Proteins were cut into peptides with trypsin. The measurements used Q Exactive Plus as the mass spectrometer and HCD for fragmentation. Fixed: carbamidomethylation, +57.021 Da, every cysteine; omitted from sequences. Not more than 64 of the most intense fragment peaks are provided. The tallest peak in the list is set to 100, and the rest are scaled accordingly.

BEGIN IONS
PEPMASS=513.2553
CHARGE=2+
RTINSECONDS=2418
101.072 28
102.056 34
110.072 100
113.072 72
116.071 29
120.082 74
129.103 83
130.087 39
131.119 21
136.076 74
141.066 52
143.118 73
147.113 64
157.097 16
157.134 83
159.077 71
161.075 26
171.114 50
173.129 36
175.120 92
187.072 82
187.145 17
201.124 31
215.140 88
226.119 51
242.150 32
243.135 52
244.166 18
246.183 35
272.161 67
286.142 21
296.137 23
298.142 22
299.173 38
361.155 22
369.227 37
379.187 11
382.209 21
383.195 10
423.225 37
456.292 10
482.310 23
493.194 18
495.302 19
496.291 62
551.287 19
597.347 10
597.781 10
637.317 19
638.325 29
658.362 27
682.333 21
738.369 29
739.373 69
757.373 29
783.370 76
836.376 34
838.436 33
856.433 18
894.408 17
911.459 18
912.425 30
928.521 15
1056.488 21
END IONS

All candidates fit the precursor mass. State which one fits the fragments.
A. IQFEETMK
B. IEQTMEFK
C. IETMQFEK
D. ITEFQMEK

C, namely IETMQFEK. Count the b and y ions that match: 3 for A, 5 for B, 7 for C and 4 for D.

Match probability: 0.90
Annotated peaks: 215.140 [a2] | 129.103 [y1-H2O] | 783.370 [y6] | 120.082 [Imm-F] | 147.113 [y1] | 243.135 [b2] | 130.087 [y1-NH3] | 423.225 [y3] | 102.056 [Imm-E] | 912.425 [y7] | 101.072 [Imm-Q] | 361.155 [internal-TMQ] | 682.333 [y5] | 551.287 [y4] | 894.408 [y7-H2O]